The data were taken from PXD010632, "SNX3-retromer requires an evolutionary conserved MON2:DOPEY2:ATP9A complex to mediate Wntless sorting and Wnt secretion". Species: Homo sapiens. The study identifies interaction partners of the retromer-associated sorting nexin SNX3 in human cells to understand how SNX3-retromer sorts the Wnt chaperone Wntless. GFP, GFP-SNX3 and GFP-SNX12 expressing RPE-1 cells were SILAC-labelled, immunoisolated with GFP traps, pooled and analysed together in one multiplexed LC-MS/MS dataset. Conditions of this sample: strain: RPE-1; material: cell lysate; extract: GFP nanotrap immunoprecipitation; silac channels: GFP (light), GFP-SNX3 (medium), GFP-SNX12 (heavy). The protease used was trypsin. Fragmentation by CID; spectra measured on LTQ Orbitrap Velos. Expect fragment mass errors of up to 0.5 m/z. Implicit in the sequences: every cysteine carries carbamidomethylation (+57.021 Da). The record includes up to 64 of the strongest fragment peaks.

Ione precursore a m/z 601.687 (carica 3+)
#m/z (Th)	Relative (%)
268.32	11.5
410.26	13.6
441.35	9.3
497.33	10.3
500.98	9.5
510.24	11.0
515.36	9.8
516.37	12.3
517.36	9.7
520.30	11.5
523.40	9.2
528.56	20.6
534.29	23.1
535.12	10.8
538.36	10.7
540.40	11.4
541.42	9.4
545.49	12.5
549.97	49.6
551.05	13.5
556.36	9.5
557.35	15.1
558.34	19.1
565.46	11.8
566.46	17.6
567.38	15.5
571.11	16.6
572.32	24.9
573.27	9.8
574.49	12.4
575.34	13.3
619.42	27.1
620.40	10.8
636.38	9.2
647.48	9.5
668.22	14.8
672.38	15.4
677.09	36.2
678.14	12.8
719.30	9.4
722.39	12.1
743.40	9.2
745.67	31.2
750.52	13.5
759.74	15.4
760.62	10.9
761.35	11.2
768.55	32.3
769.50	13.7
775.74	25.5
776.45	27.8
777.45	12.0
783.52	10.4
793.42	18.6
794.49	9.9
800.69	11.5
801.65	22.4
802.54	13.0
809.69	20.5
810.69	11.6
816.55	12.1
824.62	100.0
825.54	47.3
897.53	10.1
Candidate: ALEHSALAINHK(+8.01)LEIK(+8.01) [near certain, 99%]
Modifications: a heavy SILAC label on K12 and a heavy SILAC label on K16
Elemental formula: C68[13C]12H135N19[15N]4O23
Share of listed intensity explained: 29%
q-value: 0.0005
Taxon: Homo sapiens
Order not shown by the fragments: A1-E3, A6-L7, H11-K12, L13-E14
Fragment annotation: 268.32 -> y2; 510.24 -> y4; 520.30 -> b5-18; 538.36 -> b5; 647.48 -> b12(2+); 677.09 -> y12(2+); 722.39 -> b7; 745.67 -> y13(2+); 768.55 -> b14(2+); 783.52 -> y6; 793.42 -> b8; 794.49 -> b8 M+1; 824.62 -> b15(2+); 897.53 -> y7